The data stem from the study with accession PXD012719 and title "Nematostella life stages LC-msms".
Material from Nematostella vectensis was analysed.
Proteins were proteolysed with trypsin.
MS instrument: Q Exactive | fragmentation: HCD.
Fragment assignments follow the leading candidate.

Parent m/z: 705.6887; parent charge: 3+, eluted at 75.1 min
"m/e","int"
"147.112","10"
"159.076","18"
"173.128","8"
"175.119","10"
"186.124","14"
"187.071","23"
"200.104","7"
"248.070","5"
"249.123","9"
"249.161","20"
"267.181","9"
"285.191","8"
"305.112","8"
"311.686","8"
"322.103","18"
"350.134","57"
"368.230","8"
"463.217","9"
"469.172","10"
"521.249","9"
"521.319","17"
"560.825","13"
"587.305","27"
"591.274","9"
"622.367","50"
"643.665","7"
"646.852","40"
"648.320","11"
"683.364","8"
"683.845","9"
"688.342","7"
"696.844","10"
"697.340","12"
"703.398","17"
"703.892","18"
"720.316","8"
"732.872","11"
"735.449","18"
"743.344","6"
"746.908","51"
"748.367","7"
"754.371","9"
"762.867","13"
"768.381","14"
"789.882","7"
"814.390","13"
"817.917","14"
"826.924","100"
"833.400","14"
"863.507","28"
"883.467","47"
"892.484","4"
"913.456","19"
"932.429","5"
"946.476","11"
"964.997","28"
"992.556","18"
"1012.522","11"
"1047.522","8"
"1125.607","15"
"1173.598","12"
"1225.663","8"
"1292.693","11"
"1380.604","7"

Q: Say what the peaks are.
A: 147.112: y(1) +K; 521.319: y(4) +AFR; 622.367: y(5) +T; 311.686: y(5) 2+; 735.449: y(6) +I; 368.230: y(6) 2+; 863.507: y(8) +GA; 992.556: y(9) +E; 560.825: y(10) 2+ +K; 1292.693: y(12) +GD; 646.852: y(12) 2+; 703.398: y(13) 2+ +I; 746.908: y(14) 2+ +S; 826.924: y(15) 2+ +C[+57.0215]; 883.467: y(16) 2+ +L; 964.997: y(17) 2+ +Y; 643.665: y(17) 3+; 187.071: b(2) +GE; 350.134: b(3) +Y; 463.217: b(4) +L; 1380.604: b(13); 833.400: b(16) 2+ +ITA; 817.917: y(15)-H2O 2+; 159.076: a(2); 248.070: int(C[+57.0215]S)

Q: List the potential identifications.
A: GEYLC[+57.0215]SIGDKEGAITAFRK, probability 99%